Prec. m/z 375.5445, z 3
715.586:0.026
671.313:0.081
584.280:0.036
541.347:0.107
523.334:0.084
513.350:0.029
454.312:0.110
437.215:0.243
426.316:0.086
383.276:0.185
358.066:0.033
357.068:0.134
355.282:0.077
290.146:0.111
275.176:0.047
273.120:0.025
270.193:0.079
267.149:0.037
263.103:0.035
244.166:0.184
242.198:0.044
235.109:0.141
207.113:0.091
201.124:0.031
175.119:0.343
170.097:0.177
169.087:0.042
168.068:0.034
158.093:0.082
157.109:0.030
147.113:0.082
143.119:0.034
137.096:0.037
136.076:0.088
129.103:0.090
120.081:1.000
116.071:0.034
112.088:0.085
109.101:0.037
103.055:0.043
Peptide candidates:
  RLLASFFDR (99%)
Modifications: none
Elemental formula: C52H81N15O13
Calculated monoisotopic mass: 1123.6138 Da
Precursor error: -1.9 ppm
Explained intensity: 72%
Neutral mass: 1123.612 Da
Stretches of unproven order: R1-L2
Labelled peaks:
715.586:0.026 = unknown
671.313:0.081 = y5
584.280:0.036 = y4
541.347:0.107 = b5
523.334:0.084 = b5-H2O
513.350:0.029 = a5
454.312:0.110 = b4
437.215:0.243 = y3
426.316:0.086 = a4
383.276:0.185 = b3
358.066:0.033 = unknown
357.068:0.134 = unknown
355.282:0.077 = a3
290.146:0.111 = y2
275.176:0.047 = unknown
273.120:0.025 = y2-NH3
270.193:0.079 = b2
267.149:0.037 = unknown
263.103:0.035 = int. FD
244.166:0.184 = unknown
242.198:0.044 = a2
235.109:0.141 = int. SF
207.113:0.091 = int. SF-CO
201.124:0.031 = unknown
175.119:0.343 = y1
170.097:0.177 = unknown
169.087:0.042 = unknown
168.068:0.034 = unknown
158.093:0.082 = y1-NH3
157.109:0.030 = y1-H2O
147.113:0.082 = unknown
143.119:0.034 = unknown
137.096:0.037 = unknown
136.076:0.088 = unknown
129.103:0.090 = unknown
120.081:1.000 = F immonium
116.071:0.034 = unknown
112.088:0.085 = R-NH3 immonium
109.101:0.037 = unknown
103.055:0.043 = unknown

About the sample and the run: This one is from Homo sapiens. Sample conditions: material: colon tissue; method: LC-MS/MS, Q Exactive HF. The proteins had been digested by trypsin. These are HCD spectra.